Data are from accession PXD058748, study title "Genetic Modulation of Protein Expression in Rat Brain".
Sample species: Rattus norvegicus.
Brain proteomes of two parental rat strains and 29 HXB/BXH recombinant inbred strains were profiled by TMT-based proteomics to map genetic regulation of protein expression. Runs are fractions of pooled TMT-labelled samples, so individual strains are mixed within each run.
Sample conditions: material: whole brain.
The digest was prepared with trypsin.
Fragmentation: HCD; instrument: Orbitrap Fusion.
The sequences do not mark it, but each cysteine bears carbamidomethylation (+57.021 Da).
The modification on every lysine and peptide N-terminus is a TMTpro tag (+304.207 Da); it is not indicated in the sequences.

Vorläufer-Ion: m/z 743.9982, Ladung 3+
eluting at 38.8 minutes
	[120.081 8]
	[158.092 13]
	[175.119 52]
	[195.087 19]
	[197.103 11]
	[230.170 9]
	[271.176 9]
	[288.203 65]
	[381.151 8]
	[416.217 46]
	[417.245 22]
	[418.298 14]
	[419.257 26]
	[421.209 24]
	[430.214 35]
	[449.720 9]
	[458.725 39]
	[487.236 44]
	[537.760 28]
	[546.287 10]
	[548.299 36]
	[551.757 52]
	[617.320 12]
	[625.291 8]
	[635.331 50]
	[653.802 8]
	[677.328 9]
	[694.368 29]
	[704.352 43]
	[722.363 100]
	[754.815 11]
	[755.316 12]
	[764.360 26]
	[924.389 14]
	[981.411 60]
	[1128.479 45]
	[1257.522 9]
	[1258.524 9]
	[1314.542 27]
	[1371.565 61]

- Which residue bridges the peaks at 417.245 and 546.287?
  Difference 129.042, in line with glutamate (E) (residue mass 129.043).

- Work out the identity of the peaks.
  y1 +R: 175.119
y2 +L: 288.203
y3 +E: 417.245
y4 +E: 546.287
y5 +M: 677.328
y6 +S: 764.360
y7 +C: 924.389
y8 +G: 981.411
y9 +F: 1128.479
y10 +E: 1257.522
y11 +G: 1314.542
y12 +G: 1371.565
y13^2 +H: 754.815
b1 +N: 419.257
b2 +E: 548.299
b3 +S: 635.331
b4 +S: 722.363
b5^2 +H: 430.214
b6^2 +G: 458.725
b7^2 +G: 487.236
b8^2 +E: 551.757
b9^2 +F: 625.291
b10^2 +G: 653.802
y1-NH3: 158.092
y2-NH3: 271.176
b3-H2O: 617.320
b4-H2O: 704.352
b5-H2O^2: 421.209
b6-H2O^2: 449.720
a4: 694.368
internal HG: 195.087
internal HGGE: 381.151
imm. F: 120.081
y13^2+i: 755.316
y10+i: 1258.524

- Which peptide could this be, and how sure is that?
  NESSHGGEFGCSMEELR, 99%